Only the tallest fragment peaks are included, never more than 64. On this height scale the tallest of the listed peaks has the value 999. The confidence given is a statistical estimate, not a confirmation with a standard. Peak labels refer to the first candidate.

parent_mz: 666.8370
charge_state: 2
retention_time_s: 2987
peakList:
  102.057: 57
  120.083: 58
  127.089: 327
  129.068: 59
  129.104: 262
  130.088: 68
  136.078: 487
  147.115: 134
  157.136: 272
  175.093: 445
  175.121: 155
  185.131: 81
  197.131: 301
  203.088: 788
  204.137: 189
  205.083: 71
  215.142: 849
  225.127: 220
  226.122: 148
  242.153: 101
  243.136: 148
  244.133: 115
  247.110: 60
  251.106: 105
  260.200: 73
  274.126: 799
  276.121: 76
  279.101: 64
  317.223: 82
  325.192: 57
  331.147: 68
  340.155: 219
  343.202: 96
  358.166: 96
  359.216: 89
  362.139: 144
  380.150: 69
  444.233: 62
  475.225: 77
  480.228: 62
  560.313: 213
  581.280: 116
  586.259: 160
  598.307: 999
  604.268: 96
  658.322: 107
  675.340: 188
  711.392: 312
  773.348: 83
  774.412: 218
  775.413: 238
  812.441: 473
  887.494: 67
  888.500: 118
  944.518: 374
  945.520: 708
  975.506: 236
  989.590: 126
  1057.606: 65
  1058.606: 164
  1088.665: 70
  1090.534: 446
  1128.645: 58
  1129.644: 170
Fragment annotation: 175.121 y1; 598.307 y4; 711.392 y5; 812.441 y6; 975.506 y7; 1090.534 y8; 243.136 b2; 358.166 b3; 581.280 y4-NH3; 225.127 b2-H2O; 340.155 b3-H2O; 604.268 b5-H2O; 102.057 a1; 215.142 a2; 658.322 precursor-NH3 2+; 362.139 DYT-H2O internal; 380.150 DYT internal; 136.078 imm(Y)
First choice: EIDYTLPYYR
Confidence: very strong
Other possibilities: n/a
Modifications: none
Calculated monoisotopic mass: 1331.6398 Da
Precursor mass error: +14.8 ppm
Bond coverage: 6 of 9
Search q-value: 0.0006

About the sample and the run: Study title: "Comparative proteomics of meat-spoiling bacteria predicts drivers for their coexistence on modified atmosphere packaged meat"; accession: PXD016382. The sample: material: bacterial cells; medium: meat simulation medium; time: exponential growth phase. The peptides result from digestion with trypsin. MS/MS on Q Exactive HF-X, fragmentation by HCD.